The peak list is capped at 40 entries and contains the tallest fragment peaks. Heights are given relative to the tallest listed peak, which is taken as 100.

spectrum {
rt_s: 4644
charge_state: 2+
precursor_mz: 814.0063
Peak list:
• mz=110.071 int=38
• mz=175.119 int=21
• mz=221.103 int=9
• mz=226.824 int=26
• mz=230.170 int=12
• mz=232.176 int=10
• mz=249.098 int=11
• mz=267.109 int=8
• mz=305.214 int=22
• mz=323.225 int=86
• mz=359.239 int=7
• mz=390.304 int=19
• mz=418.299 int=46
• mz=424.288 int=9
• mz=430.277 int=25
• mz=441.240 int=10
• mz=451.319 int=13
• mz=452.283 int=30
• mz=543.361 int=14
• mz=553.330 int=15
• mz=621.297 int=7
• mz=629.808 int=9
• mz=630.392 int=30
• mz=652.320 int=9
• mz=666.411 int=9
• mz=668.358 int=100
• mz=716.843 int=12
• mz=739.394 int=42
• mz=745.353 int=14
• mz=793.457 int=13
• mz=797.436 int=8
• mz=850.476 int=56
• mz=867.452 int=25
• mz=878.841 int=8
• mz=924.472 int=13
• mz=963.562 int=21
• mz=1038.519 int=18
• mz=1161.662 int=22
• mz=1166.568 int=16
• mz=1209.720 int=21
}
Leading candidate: [+304.2071]-IPVAYLTNK[+304.2071], 90%
Modifications: a TMTpro tag on the N-terminus and a TMTpro tag on K9; Theoretical neutral mass: 1626.0002 Da; Share of listed intensity explained: 15%; Bonds covered: 3 of 8; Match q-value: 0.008
Ions assigned: 418.299: b_1, 305.214: tag ion, 1209.720: y_8, 390.304: a_1, 451.319: y_1, 666.411: y_3

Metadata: Enzymatic digestion was performed using trypsin. Data were collected on Orbitrap Fusion Lumos.